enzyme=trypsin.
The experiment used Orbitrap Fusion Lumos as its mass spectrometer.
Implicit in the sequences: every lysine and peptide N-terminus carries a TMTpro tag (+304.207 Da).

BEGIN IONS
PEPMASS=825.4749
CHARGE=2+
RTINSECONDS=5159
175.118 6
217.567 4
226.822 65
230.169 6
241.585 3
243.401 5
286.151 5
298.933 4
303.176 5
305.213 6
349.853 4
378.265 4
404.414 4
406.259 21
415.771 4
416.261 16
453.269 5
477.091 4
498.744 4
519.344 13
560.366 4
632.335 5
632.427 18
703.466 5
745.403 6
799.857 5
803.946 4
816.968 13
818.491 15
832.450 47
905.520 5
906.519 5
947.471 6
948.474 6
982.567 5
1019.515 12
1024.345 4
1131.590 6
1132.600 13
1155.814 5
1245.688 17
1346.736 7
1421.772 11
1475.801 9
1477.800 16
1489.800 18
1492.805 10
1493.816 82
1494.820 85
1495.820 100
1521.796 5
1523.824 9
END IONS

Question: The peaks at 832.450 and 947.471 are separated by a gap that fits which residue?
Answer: Taking the difference yields 115.021, in agreement with aspartate (D), residue mass 115.027.

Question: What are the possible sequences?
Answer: TLLADSLSELAGR
Conf.: confident

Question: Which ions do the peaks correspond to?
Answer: {"y1": 175.118, "y3-NH3": 286.151, "y3": 303.176, "cleaved tag": 305.213, "a1": 378.265, "b1": 406.259, "y4": 416.261, "b2": 519.344, "y6": 632.335, "b3": 632.427, "b4": 703.466, "b5": 818.491, "y8": 832.450, "b6": 905.520, "b6 iso1": 906.519, "y9": 947.471, "y9 iso1": 948.474, "y11": 1131.590}

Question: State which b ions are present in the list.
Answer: b1, b2, b3, b4, b5 and b6.

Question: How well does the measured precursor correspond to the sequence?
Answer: Compared with the calculated m/z (825.4733), the error amounts to +1.9 ppm.

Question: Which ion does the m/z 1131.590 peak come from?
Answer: m/z 1131.590 is identified as y11, representing the last 11 residues (LADSLSELAGR), charge 1+.

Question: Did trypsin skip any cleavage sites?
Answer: No missed cleavages.